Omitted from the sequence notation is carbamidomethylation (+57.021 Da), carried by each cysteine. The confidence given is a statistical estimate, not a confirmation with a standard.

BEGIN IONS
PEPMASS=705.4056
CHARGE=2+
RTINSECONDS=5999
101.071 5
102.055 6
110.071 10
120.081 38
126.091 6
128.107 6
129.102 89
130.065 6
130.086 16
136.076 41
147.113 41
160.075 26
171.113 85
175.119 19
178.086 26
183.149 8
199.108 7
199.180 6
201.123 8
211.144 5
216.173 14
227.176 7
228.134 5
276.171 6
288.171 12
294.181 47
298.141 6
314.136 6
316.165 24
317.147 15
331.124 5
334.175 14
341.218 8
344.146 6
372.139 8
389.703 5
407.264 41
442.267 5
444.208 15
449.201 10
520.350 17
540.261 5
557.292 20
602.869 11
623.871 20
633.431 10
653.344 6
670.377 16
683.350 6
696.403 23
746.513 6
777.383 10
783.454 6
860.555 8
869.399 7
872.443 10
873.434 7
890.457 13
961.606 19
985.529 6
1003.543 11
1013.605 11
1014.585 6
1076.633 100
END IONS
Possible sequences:
* [+42.0106]-YKDTNLLILFK	probable, 85%
* other	unlikely, 15%
Elemental formula: C68H108N14O18; Theoretical neutral mass: 1408.7966 Da; Mass error: +0.0 ppm; Backbone bonds with an ion: 10 of 10; Source protein: Lupus La protein homolog (Ssb, P32067); Position in protein: 175-185
Identified fragments: 120.081 (imm(F)) | 129.102 (y1-H2O) | 130.086 (y1-NH3) | 136.076 (imm(Y)) | 147.113 (y1) | 178.086 (a1) | 199.180 (int LL-CO) | 227.176 (int LL) | 228.134 (int NL) | 276.171 (y2-H2O) | 294.181 (y2) | 316.165 (b2-H2O) | 317.147 (b2-NH3) | 331.124 (int DTN) | 334.175 (b2) | 341.218 (int NLL) | 407.264 (y3) | 442.267 (int TNLL) | 444.208 (int DTNL) | 449.201 (b3) | 520.350 (y4) | 602.869 (y10²⁺) | 633.431 (y5) | 696.403 (p-H2O²⁺) | 746.513 (y6) | 777.383 (b6) | 860.555 (y7) | 872.443 (b7-H2O) | 873.434 (b7-NH3) | 890.457 (b7) | 961.606 (y8) | 985.529 (b8-H2O) | 1003.543 (b8) | 1076.633 (y9)

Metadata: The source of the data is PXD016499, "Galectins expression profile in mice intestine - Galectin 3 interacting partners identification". Biological source: Mus musculus. The sample: strain: C57BL/6; material: jejunum enterocytes. The protease here was trypsin. For these spectra the fragmentation method was HCD.